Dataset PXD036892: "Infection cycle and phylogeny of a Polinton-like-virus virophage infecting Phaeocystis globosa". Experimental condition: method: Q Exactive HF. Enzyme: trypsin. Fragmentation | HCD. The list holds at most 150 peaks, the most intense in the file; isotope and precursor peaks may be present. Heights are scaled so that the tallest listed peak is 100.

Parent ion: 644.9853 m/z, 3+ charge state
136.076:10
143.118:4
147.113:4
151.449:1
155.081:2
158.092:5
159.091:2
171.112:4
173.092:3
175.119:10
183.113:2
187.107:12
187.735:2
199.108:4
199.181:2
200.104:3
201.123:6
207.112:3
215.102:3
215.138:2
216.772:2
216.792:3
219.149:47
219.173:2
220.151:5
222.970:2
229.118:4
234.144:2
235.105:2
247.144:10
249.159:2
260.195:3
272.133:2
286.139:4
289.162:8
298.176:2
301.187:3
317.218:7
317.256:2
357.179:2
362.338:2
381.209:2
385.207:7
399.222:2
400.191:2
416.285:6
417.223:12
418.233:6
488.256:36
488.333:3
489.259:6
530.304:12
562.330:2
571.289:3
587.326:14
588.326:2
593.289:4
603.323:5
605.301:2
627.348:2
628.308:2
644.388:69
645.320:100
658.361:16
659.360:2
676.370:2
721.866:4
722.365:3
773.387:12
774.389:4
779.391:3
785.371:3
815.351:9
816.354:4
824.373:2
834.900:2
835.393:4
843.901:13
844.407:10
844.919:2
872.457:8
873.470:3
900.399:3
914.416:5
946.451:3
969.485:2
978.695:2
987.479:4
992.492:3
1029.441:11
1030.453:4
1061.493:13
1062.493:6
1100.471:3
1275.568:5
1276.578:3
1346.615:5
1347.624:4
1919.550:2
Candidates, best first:
1) FVEDGREIDVDAVAQGGR (prob. 99%)
Mass error: +0.2 ppm | Intensity explained: 51% | Bond coverage: 12 of 17 | Neutral mass: 1931.934 Da
Ion assignments: 175.119 y1, 289.162 y3, 417.223 y4, 488.256 y5, 587.326 y6, 658.361 y7, 773.387 y8, 872.457 y9, 987.479 y10, 721.866 y14^2+, 779.391 y15^2+, 843.901 y16^2+, 247.144 b2, 946.451 b8, 1061.493 b9, 1275.568 b11, 1346.615 b12, 158.092 y1-NH3, 272.133 y3-NH3, 400.191 y4-NH3, 969.485 y10-H2O, 834.900 y16-H2O^2+, 835.393 y16-NH3^2+, 815.351 b7-H2O, 219.149 a2, 143.118 AV-CO internal, 171.112 AV internal, 187.107 DV-CO internal, 200.104 AQ internal, 201.123 VE-CO internal, 215.102 DV internal, 229.118 VE internal, 286.139 VDA internal, 357.179 DAVA internal, 385.207 VDAV internal, 220.151 a2 isotope, 489.259 y5 isotope, 588.326 y6 isotope, 659.360 y7 isotope, 722.365 y14^2+ isotope, 774.389 y8 isotope, 816.354 b7-H2O isotope, 844.407 y16^2+ isotope, 1062.493 b9 isotope, 1276.578 b11 isotope, 1347.624 b12 isotope